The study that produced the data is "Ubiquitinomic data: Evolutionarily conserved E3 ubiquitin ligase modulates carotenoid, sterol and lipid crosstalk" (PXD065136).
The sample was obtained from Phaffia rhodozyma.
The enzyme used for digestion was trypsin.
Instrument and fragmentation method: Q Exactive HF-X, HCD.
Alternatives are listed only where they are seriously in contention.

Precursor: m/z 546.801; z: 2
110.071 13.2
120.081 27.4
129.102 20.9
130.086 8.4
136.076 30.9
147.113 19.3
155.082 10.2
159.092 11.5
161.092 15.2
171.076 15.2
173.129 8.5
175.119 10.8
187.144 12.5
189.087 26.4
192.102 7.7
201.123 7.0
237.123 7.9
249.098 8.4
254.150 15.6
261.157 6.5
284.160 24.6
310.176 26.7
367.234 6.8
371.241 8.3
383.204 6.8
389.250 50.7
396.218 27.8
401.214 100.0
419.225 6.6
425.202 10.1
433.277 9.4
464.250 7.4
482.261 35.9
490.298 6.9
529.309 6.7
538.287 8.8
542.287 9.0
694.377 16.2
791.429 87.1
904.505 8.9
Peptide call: TSLPGVLDYK
Confidence: 99%
Other candidates: none close
Calculated monoisotopic mass: 1091.5863 Da; Share of listed intensity explained: 58%; Bond coverage: 7 of 9; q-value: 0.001; From protein: ubiquitinyl hydrolase 1 (A0A0F7SFZ9); Residues: 497-506; Organism: Phaffia rhodozyma; Precursor neutral mass: 1091.587 Da
Peak identities: 129.10 -> y1-H2O | 130.09 -> y1-NH3 | 136.08 -> Imm-Y | 147.11 -> y1 | 155.08 -> int. PG | 161.09 -> a2 | 171.08 -> b2-H2O | 173.13 -> int. SL-CO | 189.09 -> b2 | 201.12 -> int. SL | 254.15 -> int. PGV | 284.16 -> b3-H2O | 310.18 -> y2 | 367.23 -> int. LPGV | 396.22 -> y7^2 | 425.20 -> y3 | 482.26 -> int. PGVLD | 538.29 -> y4 | 694.38 -> y6 | 791.43 -> y7 | 904.51 -> y8